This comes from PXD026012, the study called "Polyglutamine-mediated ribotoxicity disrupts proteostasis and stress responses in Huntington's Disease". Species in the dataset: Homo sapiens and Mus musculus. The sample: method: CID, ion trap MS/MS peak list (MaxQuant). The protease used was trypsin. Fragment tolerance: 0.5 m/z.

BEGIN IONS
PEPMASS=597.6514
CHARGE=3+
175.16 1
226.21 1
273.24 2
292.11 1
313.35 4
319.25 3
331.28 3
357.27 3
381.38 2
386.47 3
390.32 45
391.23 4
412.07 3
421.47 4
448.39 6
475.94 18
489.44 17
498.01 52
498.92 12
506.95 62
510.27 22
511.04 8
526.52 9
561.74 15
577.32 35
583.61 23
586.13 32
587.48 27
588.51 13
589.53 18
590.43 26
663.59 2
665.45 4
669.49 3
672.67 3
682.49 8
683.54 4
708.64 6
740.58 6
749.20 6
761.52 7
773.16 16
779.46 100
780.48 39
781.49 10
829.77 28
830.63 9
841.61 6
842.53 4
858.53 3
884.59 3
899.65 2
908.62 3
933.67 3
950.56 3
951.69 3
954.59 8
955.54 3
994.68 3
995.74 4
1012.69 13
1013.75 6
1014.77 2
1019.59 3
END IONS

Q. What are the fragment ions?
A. 175.16 y_1 +R, 319.25 y_3 +SG, 448.39 y_4 +E, 682.49 y_6 +SF, 779.46 y_7 +P, 390.32 y_7^2, 950.56 y_8 +K[Carbamyl], 475.94 y_8^2, 526.52 y_9^2 +T, 561.74 y_10^2 +A, 313.35 b_3 +AIK, 669.49 b_6 +VEQ, 740.58 b_7 +A, 841.61 b_8 +T, 421.47 b_8^2, 1012.69 b_9 +K[Carbamyl], 506.95 b_9^2, 672.67 b_12^2 +PSF, 577.32 y_5-H2O, 665.45 y_6-NH3, 761.52 y_7-H2O, 994.68 b_9-H2O, 498.01 b_9-H2O^2, 683.54 y_6 iso1, 1013.75 b_9 iso1

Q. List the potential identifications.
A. AIKVEQATK[Carbamyl]PSFESGR
Match confidence: 0.90

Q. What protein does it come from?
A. RNA-binding motif protein, X chromosome (RBMX, P38159, Homo sapiens), residues 78 to 93; the same sequence is also encoded elsewhere (other genes: 3).

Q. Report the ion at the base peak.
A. m/z 779.46 is y_7: the last 7 residues (PSFESGR), charge 1+.